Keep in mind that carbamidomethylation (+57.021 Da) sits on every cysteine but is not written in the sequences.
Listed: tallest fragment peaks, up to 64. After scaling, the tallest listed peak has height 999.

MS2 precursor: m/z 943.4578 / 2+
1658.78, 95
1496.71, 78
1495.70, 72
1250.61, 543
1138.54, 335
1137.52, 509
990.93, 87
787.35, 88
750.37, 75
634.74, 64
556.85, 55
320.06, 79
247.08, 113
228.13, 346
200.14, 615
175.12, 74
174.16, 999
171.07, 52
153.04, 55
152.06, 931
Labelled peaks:
m/z 175.12: y1
m/z 1137.52: y9
m/z 1250.61: y10
m/z 1495.70: y13
m/z 1658.78: y14
m/z 228.13: b2
m/z 200.14: a2
Ranking: {"NIYSSALGEENAYIWR": "90%"}
PTMs: none; Mass error: +0.2 ppm; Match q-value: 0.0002; Residues the ladder does not order: N1-I2, S4-A6, G8-W15

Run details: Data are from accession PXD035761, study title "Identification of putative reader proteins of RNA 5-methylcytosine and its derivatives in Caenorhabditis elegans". Source organism: Caenorhabditis elegans. Whole-worm lysate pulldown with biotinylated modified RNA baits; TCEP reduction, iodoacetamide alkylation, Lys-C/trypsin digestion, C18 desalting; nano RP-LC (50 cm EASY-Spray C18, 4 h gradient) on Q Exactive, DDA top-15 HCD; MaxQuant, iBAQ. Sample conditions: material: whole worm lysate, RNA bait pulldown; time: gravid adult; medium: NGM plates with E. coli HB101. Digestion protease: trypsin. The spectra were recorded on Q Exactive. Fragment m/z values are singly charged equivalents where a charge could be assigned, and as recorded otherwise.